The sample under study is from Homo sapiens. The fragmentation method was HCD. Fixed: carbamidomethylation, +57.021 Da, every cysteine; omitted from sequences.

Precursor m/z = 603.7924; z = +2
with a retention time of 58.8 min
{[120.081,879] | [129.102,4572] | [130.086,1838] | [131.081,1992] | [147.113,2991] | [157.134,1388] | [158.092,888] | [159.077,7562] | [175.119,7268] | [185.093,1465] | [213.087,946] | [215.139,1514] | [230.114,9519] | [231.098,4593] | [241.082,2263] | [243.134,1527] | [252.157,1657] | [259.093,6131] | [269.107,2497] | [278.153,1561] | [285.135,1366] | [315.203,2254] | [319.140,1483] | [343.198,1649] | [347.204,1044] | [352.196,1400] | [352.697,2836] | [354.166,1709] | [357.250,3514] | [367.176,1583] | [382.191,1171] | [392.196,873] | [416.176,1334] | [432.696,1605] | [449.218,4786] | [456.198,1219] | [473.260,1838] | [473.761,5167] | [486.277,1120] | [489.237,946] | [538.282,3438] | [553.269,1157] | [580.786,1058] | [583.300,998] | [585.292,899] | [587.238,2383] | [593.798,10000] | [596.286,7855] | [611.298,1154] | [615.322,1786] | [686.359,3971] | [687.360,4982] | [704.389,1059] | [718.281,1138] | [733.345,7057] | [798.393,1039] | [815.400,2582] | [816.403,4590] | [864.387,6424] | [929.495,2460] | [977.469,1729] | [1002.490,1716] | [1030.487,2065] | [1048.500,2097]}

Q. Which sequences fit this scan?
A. {"TGAIMHFGNMK": "99%"}

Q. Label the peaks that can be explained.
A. F immonium 120.081; y1-H2O 129.102; y1-NH3 130.086; a2 131.081; y1 147.113; b2 159.077; b3 230.114; y2 278.153; a4 315.203; int(FGN) 319.140; b4 343.198; y6^2 367.176; int(IMH) 382.191; y3 392.196; int(MHF) 416.176; y7^2 432.696; y4 449.218; int(HFGN) 456.198; y8^2 489.237; y10^2 553.269; a6 583.300; y5 596.286; b6 611.298; y6 733.345; y7 864.387; y8 977.469; y9 1048.500